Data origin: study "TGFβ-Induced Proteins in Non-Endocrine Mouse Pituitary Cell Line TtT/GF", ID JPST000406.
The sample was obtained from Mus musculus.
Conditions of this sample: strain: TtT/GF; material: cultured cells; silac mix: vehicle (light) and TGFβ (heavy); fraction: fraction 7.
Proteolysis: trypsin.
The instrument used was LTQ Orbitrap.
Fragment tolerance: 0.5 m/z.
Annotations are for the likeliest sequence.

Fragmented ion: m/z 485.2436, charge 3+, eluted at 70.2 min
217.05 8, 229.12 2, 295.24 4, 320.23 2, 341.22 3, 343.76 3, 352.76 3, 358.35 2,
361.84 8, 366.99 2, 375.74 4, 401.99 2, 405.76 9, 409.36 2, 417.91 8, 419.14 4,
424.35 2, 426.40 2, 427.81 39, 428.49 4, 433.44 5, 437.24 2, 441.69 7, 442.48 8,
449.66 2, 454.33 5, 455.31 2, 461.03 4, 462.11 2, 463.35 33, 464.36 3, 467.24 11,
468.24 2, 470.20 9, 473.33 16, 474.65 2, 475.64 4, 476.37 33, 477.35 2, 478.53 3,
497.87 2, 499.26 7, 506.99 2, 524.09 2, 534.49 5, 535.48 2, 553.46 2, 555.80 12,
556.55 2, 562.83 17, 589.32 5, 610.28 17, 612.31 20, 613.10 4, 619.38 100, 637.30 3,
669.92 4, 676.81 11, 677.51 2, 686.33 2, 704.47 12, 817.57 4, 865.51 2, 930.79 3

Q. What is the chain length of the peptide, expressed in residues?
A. Number of residues: 12.

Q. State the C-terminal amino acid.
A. It is arginine (R).

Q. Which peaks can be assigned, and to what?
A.
341.22: y2
442.48: y3
589.32: y4
704.47: y5
817.57: y6
409.36: y6^2+
534.49: y8^2+
562.83: y9^2+
619.38: y10^2+
676.81: y11^2+
217.05: b2
865.51: b8
433.44: b8^2+
506.99: b9^2+

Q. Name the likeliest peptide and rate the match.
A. TDLGHILDFTC[Carbamidomethyl]R[Label:13C(6)]
Chance of being right: 99%

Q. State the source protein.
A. Nischarin (Nisch, Q80TM9), residues 176 to 187.

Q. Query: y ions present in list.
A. y2, y3, y4, y5, y6, y8, y9, y10 and y11.

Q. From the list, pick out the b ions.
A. b2, b8 and b9.